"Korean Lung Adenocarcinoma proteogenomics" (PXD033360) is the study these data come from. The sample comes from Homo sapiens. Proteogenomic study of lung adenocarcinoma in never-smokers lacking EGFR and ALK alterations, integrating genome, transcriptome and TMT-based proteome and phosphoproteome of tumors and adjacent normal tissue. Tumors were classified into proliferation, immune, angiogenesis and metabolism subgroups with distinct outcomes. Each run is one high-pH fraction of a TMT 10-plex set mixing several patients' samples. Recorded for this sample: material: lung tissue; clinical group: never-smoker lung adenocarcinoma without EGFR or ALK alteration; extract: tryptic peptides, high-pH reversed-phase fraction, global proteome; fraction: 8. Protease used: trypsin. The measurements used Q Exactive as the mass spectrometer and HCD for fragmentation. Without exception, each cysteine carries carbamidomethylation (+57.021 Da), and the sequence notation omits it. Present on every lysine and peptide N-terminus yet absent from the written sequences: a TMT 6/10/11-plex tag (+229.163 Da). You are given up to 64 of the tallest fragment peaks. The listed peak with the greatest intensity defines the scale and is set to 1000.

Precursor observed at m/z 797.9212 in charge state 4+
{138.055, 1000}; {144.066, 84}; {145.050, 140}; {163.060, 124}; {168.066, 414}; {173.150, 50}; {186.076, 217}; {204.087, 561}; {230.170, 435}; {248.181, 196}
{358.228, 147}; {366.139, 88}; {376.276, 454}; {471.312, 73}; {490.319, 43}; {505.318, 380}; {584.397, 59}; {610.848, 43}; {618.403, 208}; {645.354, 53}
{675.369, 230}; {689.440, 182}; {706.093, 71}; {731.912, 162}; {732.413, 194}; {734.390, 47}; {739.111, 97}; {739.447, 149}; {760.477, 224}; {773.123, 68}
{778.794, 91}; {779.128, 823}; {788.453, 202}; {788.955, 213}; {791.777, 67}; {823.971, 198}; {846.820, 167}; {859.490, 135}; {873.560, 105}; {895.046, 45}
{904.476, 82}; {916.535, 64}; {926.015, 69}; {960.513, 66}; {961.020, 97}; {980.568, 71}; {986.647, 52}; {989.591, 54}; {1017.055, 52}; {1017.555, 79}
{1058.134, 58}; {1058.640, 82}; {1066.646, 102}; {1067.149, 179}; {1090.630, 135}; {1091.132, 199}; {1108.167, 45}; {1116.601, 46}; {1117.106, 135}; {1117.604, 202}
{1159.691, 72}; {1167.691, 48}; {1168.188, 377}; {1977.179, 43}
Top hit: N(+1054.37)STKQEILAALEK picked at isotope +2
Assignment confidence: good
Alternative assignments: nothing close
Molecular formula: C126[13C]12H235N22[15N]3O58; Calculated monoisotopic mass: 3185.6521 Da; Backbone bonds with an ion: 8 of 12; Source protein: Prosaposin (PSAP, P07602); Measured neutral mass: 3187.656 Da (M+2 peak)
Ion assignments: 138.06 [HexNAc fragment] | 144.07 [HexNAc fragment] | 168.07 [HexNAc-2H2O] | 186.08 [HexNAc-H2O] | 204.09 [HexNAc] | 230.17 [tag ion] | 366.14 [HexHexNAc] | 376.28 [y1] | 505.32 [y2] | 618.40 [y3] | 689.44 [y4] | 760.48 [y5] | 779.13 [Y1^3] | 846.82 [Y2^3] | 873.56 [y6] | 895.05 [y12^2] | 986.65 [y7] | 1066.65 [Y0^2] | 1067.15 [Y0^2+i] | 1168.19 [Y1^2]